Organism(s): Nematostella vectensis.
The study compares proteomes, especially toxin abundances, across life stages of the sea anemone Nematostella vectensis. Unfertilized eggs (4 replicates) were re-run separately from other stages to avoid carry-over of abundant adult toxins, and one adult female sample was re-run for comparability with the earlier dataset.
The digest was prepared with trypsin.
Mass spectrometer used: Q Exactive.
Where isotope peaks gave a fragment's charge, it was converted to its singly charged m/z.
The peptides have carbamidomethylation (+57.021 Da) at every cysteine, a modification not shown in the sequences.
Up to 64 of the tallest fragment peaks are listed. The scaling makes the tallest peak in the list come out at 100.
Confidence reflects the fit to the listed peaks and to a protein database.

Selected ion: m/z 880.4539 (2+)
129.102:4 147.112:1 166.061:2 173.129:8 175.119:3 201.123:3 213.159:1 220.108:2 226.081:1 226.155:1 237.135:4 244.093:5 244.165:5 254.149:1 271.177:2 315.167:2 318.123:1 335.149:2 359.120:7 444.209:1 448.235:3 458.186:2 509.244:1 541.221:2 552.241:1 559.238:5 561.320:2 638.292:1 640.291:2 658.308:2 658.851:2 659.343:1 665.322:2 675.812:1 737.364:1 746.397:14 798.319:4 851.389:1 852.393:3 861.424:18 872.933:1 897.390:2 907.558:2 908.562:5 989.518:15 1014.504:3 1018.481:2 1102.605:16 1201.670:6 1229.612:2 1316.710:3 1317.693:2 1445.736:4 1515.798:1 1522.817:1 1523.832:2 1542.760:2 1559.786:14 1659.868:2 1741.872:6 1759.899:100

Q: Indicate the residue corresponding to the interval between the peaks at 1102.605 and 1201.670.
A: That is a gap of 99.065, so it matches valine (V) (residue mass 99.068).

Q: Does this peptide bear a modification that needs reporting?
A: The answer is no.

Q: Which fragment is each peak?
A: 175.119 is y1, 335.149 is y2, 448.235 is y3, 561.320 is y4, 746.397 is y6, 861.424 is y7, 989.518 is y8, 1102.605 is y9, 1201.670 is y10, 1316.710 is y11, 658.851 is y11^2+, 1445.736 is y12, 1559.786 is y13, 201.123 is b2, 315.167 is b3, 444.209 is b4, 559.238 is b5, 658.308 is b6, 1014.504 is b9, 318.123 is y2-NH3, 1542.760 is y13-NH3, 541.221 is b5-H2O, 640.291 is b6-H2O, 173.129 is a2, 1759.899 is parent, 213.159 is int VL, 226.081 is int NE-H2O, 244.093 is int NE, 359.120 is int NED, 458.186 is int NEDV

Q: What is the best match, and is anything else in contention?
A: SINEDVLKDGQILCR
P(correct): 0.99

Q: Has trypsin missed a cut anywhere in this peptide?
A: The missed-cleavage count is 1, with no cut after K8.